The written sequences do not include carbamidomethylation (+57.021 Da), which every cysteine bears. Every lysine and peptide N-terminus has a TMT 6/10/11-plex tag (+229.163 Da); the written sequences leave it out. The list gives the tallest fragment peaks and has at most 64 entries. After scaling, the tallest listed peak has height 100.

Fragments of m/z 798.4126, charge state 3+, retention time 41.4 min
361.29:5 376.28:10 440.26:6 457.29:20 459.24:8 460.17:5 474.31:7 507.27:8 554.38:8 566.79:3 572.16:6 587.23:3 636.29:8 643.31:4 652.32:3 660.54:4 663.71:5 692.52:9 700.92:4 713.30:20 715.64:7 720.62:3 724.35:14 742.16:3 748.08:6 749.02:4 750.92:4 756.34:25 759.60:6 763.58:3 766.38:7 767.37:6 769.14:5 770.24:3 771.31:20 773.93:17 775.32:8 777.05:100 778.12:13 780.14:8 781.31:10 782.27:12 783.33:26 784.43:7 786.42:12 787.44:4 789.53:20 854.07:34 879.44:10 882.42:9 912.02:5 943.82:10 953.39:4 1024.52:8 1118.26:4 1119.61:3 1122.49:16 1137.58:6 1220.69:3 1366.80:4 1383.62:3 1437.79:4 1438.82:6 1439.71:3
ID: KMEMEM[+15.9949]EQVFEMK
ID confidence: 75%
Other possibilities: KMEM[+15.9949]EMEQVFEMK 15%; KM[+15.9949]EMEMEQVFEMK 5%
The doubt is over which residue is modified.
Protein match: Septin-7 (Septin7, O55131) | Protein positions: 351-363 | Measured neutral mass: 2392.216 Da
Ions assigned for the first candidate:
376.28 y_1
507.27 y_2
554.38 b_5++
587.23 b_1
636.29 y_3
692.52 b_7++
756.34 b_8++
766.38 y_4-NH3
773.93 y_10++
783.33 y_4
784.43 y_4 iso1
879.44 b_10++
882.42 y_5
943.82 b_11++
1122.49 y_7-NH3
1383.62 b_7

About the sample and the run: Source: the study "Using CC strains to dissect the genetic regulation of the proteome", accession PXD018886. Sample origin: Mus musculus. The digest was prepared with trypsin. Mass spectrometer Orbitrap Fusion Lumos, fragmentation CID. Fragment m/z values are accurate only to about 0.5.